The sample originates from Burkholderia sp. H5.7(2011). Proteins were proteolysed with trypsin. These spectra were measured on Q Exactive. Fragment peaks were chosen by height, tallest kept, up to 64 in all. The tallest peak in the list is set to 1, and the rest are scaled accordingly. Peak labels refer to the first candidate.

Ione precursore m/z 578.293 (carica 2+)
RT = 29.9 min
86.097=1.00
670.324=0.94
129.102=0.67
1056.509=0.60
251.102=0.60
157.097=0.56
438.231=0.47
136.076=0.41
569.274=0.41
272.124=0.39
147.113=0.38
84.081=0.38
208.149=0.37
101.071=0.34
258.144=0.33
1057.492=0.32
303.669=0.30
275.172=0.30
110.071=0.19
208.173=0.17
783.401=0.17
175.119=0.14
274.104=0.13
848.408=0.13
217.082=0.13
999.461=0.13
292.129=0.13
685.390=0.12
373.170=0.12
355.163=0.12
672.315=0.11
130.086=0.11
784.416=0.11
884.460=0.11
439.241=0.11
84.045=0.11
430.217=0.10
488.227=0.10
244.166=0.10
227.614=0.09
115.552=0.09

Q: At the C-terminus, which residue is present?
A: K = lysine.

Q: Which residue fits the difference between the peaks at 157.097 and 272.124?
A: That is a gap of 115.027, so it matches aspartate (D) (residue mass 115.027).

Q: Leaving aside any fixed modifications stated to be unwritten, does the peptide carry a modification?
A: No, there is none to report.

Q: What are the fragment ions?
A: 147.113 y1 +K, 275.172 y2 +Q, 438.231 y3 +Y, 569.274 y4 +M, 670.324 y5 +T, 783.401 y6 +I, 884.460 y7 +T, 1056.509 y9 +GD, 157.097 b2 +VG, 272.124 b3 +D, 373.170 b4 +T, 130.086 y1-NH3, 258.144 y2-NH3, 355.163 b4-H2O, 129.102 a2, 217.082 DT internal, 274.104 GDT internal, 292.129 YQ internal, 84.045 Q-NH3 immonium, 84.081 K-NH3 immonium, 86.097 L/I immonium, 101.071 Q immonium, 136.076 Y immonium

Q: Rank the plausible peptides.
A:
- VGDTITMYQK [0.99]

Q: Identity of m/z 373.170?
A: m/z: 373.170 | Ion: b4 | Description: the first 4 residues (VGDT), charge 1+

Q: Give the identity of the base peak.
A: The ion L/I immonium accounts for m/z 86.097: the immonium ion of leucine or isoleucine.

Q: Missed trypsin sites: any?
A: No site was missed.

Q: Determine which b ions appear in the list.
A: b2, b3 and b4.